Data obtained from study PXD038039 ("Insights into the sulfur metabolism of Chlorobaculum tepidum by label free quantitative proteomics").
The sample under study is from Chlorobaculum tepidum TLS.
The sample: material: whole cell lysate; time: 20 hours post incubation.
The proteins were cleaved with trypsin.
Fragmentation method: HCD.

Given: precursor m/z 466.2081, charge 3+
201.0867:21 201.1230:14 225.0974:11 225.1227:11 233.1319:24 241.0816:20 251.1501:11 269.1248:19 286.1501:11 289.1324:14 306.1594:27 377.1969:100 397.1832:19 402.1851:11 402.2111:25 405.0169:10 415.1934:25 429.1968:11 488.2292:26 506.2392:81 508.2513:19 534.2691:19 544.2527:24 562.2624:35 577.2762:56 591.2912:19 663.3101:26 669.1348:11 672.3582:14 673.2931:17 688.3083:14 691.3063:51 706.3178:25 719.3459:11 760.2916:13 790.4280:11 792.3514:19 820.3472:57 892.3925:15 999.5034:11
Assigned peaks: 306.1594 is y2 | 377.1969 is y3 | 506.2392 is y4 | 577.2762 is y5 | 706.3178 is y6 | 286.1501 is b2 | 415.1934 is b3 | 562.2624 is b4 | 691.3063 is b5 | 820.3472 is b6 | 289.1324 is y2-NH3 | 488.2292 is y4-H2O | 688.3083 is y6-H2O | 269.1248 is b2-NH3 | 397.1832 is b3-H2O | 544.2527 is b4-H2O | 673.2931 is b5-H2O | 534.2691 is a4 | 663.3101 is a5 | 792.3514 is a6 | 201.0867 is int. EA
First choice: EREFEEAEAMR
Probability correct: 0.99
PTMs: none | Molecular formula: C57H89N17O22S | Calculated mass: 1395.6089 Da | Bonds covered: 8 of 10 | Protein match: Translation initiation factor IF-2 (infB, Q8KFT1) | Observed mass: 1395.602 Da